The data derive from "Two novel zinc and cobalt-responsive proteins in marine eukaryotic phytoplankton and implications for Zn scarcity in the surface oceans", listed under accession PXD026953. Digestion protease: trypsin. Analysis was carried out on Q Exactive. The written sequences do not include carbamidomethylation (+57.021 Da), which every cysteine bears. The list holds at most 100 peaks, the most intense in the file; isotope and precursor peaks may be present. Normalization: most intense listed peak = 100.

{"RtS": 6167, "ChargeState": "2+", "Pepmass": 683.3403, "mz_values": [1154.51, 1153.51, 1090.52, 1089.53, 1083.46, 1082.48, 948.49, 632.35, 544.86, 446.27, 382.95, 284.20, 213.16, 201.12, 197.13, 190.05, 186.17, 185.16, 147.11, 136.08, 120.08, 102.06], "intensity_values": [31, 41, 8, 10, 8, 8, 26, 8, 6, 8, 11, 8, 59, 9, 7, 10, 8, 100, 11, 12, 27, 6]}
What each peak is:
147.11,y1
446.27,y3
1082.48,y9
1153.51,y10
213.16,b2
284.20,b3
185.16,a2
102.06,E immonium
186.17,a2 M+1
1154.51,y10 M+1
Peptide: LVASSM(ox)EGEWLK (90%)
PTMs: oxidation on M6 | Precursor mass error: +1.1 ppm | Matched intensity: 67% | Bond coverage: 4 of 11 | Observed mass: 1364.666 Da